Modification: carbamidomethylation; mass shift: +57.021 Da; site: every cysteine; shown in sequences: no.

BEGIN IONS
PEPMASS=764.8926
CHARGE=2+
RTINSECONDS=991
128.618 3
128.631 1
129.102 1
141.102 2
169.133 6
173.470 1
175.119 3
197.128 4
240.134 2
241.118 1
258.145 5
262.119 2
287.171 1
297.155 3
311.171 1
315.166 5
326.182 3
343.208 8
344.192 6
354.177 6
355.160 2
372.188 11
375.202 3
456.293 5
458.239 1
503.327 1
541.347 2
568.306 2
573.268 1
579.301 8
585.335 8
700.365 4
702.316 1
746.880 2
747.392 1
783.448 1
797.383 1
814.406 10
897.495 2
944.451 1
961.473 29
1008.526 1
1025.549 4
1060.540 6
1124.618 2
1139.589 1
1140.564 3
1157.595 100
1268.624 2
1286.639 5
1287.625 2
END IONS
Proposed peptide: K[GG]EPVFNDELPAR
How sure: 0.99
Taxon: Mus musculus; Precursor neutral mass: 1527.771 Da; Residues the ladder does not order: P10-A11
Fragment assignments: int(PV-CO) 169.13 | y1 175.12 | int(PV) 197.13 | int(FN) 262.12 | y3-NH3 326.18 | y3 343.21 | a2 344.19 | b2-H2O 354.18 | b2-NH3 355.16 | b2 372.19 | y4 456.29 | int(PVFN) 458.24 | b4 568.31 | int(PVFND) 573.27 | y10++ 579.30 | y5 585.34 | y6 700.37 | y7-NH3 797.38 | y7 814.41 | b7 944.45 | y8 961.47 | y9 1060.54 | y10-H2O 1139.59 | y10-NH3 1140.56 | y10 1157.60 | y11-H2O 1268.62 | y11 1286.64

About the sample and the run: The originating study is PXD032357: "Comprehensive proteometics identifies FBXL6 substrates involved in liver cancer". organism=Mus musculus. Conditions of this sample: material: liver tissue; health: tumour-adjacent tissue. Proteins were digested with trypsin. Measured on Orbitrap Fusion (HCD).